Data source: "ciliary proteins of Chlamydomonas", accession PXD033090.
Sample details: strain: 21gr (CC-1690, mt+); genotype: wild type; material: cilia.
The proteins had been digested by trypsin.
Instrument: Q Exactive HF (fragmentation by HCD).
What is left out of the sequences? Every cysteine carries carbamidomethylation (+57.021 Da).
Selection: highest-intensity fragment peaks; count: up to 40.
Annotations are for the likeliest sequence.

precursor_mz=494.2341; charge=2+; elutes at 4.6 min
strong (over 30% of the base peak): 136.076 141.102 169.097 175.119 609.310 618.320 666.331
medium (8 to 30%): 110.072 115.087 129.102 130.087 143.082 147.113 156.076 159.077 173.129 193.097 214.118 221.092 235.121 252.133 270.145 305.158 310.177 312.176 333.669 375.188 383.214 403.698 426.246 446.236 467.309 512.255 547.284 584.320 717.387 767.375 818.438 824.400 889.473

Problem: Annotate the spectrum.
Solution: 110.072 -> immonium H, 136.076 -> immonium Y, 159.077 -> GT internal, 175.119 -> y1, 193.097 -> a2, 221.092 -> b2, 305.158 -> y5²⁺, 312.176 -> y2, 333.669 -> y6²⁺, 375.188 -> y7-H2O²⁺, 383.214 -> y3, 403.698 -> y8-H2O²⁺, 512.255 -> y4, 609.310 -> y5, 666.331 -> y6, 767.375 -> y7, 824.400 -> y8

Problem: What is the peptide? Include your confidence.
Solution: YGTGPEAHR - 0.90

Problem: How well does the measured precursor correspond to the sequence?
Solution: Calc. m/z 494.2358, error -3.4 ppm.

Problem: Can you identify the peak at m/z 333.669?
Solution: m/z 333.669: y6²⁺, the last 6 residues (GPEAHR), charge 2+.